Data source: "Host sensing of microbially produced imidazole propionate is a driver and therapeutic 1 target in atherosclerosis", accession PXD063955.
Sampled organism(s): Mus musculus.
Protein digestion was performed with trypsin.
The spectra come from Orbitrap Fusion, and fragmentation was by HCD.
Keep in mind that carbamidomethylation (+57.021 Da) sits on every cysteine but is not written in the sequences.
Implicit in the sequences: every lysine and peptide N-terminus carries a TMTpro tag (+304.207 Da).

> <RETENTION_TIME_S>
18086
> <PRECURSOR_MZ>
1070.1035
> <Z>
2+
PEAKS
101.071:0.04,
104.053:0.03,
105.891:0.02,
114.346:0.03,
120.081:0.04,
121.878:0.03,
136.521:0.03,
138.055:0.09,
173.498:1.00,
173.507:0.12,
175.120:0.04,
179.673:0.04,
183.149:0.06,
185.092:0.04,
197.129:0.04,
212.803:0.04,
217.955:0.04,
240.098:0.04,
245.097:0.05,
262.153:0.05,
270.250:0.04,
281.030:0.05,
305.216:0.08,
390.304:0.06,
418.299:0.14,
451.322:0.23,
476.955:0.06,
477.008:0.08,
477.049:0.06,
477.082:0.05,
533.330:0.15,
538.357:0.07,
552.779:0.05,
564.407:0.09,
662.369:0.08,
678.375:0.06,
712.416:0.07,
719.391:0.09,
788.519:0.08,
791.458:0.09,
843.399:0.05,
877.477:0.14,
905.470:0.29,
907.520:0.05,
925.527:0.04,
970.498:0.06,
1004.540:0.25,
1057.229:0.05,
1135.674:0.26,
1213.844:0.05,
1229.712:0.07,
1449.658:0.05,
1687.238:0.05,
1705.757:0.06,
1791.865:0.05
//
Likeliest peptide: LDEGWVPLETMIK
Est. probability: 99%
PTMs: only the fixed ones | Chemical formula: C86[13C]14H161N17[15N]4O27S | Calculated mass: 2138.1943 Da | Intensity explained: 38% | Backbone bonds with an ion: 8 of 12 | Residues the ladder does not order: P7-M11
Peak identities: y_1 = 451.32 | y_2 = 564.41 | y_7 = 1135.67 | b_1 = 418.30 | b_2 = 533.33 | b_3 = 662.37 | b_4 = 719.39 | b_5 = 905.47 | b_6 = 1004.54 | y_5-H2O = 907.52 | a_1 = 390.30 | a_5 = 877.48 | immonium M = 104.05 | whole tag = 305.22